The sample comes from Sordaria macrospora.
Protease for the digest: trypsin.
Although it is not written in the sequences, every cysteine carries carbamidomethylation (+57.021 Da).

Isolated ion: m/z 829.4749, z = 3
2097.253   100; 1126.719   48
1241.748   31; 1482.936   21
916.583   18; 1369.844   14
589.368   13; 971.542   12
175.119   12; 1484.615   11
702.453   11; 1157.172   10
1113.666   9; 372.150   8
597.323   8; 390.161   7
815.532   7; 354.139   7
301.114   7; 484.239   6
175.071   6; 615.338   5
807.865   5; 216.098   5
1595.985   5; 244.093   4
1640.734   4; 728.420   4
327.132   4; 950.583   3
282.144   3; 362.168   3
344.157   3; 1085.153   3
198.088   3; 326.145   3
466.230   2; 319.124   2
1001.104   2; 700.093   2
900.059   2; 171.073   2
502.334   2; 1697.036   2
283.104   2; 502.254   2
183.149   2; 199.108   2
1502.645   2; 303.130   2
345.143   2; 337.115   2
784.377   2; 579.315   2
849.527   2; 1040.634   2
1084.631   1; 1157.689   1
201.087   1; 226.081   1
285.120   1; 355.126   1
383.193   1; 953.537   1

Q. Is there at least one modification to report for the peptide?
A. No, none.

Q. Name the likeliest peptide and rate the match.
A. SSSGAPTTTTIIKDPITLLSTILR
How sure: confident

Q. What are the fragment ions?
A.
  2097.25 y19
  1126.72 y10
  1241.75 y11
  1482.94 y13
  916.58 y8
  1369.84 y12
  589.37 y5
  175.12 y1
  702.45 y6
  372.15 b5-H2O
  390.16 b5
  815.53 y7
  301.11 b4-H2O
  175.07 b2
  615.34 int(PTTTTI)
  216.10 int(SGA)
  244.09 b3-H2O
  362.17 a5
  198.09 int(SGA-H2O)
  319.12 b4
  502.33 y4
  502.25 int(PTTTT)
  199.11 int(PT)
  303.13 int(SSGA)

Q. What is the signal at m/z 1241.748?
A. m/z 1241.748 is identified as y11, representing the last 11 residues (DPITLLSTILR), charge 1+.